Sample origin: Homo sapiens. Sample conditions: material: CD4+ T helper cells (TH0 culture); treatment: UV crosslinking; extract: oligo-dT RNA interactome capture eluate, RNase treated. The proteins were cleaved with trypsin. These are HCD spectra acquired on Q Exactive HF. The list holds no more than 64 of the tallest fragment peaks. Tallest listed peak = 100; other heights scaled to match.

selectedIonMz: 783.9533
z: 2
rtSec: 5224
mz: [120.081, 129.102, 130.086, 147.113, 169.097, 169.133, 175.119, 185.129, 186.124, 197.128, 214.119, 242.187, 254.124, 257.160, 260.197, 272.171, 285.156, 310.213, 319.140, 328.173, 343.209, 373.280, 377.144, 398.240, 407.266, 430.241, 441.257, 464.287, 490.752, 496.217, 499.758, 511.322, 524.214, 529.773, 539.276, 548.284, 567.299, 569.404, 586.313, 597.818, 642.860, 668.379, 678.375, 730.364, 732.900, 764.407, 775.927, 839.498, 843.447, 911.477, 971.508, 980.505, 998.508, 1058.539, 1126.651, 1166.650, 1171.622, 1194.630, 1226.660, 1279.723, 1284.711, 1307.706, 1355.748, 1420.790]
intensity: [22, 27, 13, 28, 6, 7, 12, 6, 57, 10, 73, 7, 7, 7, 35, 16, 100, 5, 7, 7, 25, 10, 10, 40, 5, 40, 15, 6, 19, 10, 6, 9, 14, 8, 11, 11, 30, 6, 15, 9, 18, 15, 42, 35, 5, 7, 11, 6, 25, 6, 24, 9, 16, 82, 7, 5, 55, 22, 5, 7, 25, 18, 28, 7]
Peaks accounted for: imm(F) (120.08), y1-H2O (129.10), y1-NH3 (130.09), y1 (147.11), y2-H2O (242.19), y2 (260.20), internal-PVI (310.21), b2 (328.17), y3 (373.28), b3 (441.26), b8-H2O++ (490.75), b8++ (499.76), b9-H2O++ (539.28), b9++ (548.28), y5 (569.40), b10++ (597.82), b6 (764.41), b7 (911.48), b8-H2O (980.51), b8 (998.51), y10 (1126.65), b10 (1194.63), a11 (1279.72), b11 (1307.71), b12 (1420.79)
Proposed peptide: (+57.02)-NRLPPEFSPVIIK
Probability correct: 30%
Alternatives: none of these [70%]
Measured neutral mass: 1565.892 Da